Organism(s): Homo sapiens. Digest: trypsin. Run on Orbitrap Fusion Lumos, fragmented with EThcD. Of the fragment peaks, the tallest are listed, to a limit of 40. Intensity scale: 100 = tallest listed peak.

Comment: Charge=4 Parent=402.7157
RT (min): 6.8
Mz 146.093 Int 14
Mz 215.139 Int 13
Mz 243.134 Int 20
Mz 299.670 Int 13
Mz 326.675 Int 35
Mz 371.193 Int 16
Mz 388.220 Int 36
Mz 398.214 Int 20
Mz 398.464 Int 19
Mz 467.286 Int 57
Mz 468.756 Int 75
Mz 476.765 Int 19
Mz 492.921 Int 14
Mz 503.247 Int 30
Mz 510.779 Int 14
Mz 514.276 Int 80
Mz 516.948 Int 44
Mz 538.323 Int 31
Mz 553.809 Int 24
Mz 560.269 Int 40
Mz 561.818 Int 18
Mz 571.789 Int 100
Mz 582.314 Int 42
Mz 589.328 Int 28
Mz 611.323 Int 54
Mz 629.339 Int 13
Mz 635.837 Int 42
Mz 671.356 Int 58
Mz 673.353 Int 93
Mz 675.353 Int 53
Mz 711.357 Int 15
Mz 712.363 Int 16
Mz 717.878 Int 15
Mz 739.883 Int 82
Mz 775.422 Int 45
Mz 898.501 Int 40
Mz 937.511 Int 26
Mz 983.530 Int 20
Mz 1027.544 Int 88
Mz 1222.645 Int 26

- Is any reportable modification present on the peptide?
  No, none.

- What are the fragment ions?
  299.670 [y5^2] | 476.765 [y8^2 +KPE] | 561.818 [y10^2 +GI] | 467.286 [z4] | 582.314 [z5 +D] | 711.357 [z6 +E] | 468.756 [z8^2 +KP] | 553.809 [z10^2 +GI] | 611.323 [z11^2 +D] | 675.353 [z12^2 +Q] | 243.134 [b2 +IE] | 371.193 [b3 +Q] | 388.220 [c3 +IEQ] | 503.247 [c4 +D] | 560.269 [c5 +G] | 673.353 [c6 +I] | 898.501 [c8 +KP] | 1027.544 [c9 +E] | 514.276 [c9^2] | 571.789 [c10^2 +D] | 635.837 [c11^2 +K] | 671.356 [c12^2 +A] | 739.883 [c13^2 +H] | 712.363 [z6+H] | 937.511 [z8+H] | 1222.645 [z11+H] | 215.139 [a2] | 398.214 [p-H2O^4] | 398.464 [p-NH3^4]

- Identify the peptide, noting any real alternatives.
  IEQDGIKPEDKAHK
Estimated confidence: 0.99
Runners-up: none